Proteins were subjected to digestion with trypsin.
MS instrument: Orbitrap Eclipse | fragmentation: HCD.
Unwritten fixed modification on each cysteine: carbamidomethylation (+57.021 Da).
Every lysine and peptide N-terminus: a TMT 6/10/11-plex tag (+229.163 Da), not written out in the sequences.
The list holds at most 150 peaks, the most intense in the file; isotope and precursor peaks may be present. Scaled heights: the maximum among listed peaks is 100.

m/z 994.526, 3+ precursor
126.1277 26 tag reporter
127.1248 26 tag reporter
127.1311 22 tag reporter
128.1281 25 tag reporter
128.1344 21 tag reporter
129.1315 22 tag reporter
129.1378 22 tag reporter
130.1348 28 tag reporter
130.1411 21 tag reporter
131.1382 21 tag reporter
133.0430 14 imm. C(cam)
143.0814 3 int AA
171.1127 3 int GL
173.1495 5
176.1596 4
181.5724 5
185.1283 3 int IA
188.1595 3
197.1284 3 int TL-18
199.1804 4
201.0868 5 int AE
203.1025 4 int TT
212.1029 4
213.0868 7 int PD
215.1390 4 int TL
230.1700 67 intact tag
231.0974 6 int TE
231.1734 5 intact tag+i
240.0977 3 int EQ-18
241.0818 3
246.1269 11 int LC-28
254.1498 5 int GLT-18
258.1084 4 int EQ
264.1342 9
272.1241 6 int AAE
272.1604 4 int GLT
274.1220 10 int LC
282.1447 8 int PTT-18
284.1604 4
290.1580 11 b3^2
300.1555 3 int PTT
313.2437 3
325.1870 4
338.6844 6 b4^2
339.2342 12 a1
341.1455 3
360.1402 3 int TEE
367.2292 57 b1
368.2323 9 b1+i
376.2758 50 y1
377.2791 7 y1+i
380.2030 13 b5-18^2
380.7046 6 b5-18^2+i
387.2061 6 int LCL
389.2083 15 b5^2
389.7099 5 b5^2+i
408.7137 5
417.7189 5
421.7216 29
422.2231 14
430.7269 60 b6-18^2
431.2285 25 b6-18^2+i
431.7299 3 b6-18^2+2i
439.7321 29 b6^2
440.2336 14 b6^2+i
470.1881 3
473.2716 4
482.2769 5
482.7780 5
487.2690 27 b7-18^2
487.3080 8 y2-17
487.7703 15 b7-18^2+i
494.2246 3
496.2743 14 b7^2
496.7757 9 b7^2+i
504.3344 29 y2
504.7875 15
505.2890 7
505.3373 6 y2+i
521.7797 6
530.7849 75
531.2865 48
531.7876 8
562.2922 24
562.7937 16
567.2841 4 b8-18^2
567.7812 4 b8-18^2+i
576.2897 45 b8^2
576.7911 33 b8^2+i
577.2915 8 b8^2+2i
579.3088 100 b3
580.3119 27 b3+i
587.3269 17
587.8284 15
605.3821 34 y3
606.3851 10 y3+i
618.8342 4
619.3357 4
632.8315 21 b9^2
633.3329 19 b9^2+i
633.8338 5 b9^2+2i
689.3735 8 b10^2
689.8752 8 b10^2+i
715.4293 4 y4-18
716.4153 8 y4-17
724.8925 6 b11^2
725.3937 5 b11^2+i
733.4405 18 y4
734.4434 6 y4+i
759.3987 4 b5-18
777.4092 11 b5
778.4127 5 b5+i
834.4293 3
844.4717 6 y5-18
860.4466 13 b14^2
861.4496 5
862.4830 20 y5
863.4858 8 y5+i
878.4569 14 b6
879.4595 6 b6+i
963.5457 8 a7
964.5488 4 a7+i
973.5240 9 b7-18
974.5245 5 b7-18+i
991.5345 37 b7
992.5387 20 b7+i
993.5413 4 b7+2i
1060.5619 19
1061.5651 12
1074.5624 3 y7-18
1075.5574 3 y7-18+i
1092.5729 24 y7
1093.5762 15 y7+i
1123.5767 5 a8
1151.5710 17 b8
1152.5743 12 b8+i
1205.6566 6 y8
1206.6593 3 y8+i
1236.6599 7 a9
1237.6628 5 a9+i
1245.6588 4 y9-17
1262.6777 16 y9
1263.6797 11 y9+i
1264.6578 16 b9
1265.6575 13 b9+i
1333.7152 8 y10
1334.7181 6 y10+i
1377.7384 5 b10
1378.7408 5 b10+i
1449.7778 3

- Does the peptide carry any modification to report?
  No, nothing to report.

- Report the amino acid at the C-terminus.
  Residue: lysine (K).

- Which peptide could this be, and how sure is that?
  HPDPTTLCLIAAEAGLTEEQTQK - very likely; HPDPTTLCLIAAEAGLETEQTQK - long shot
These differ by one swap of neighbours.

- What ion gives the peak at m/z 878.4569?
  That peak, m/z 878.4569, is b6: the first 6 residues (HPDPTT), charge 1+.

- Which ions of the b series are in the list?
  b1, b3, b4, b5, b6, b7, b8, b9, b10, b11 and b14.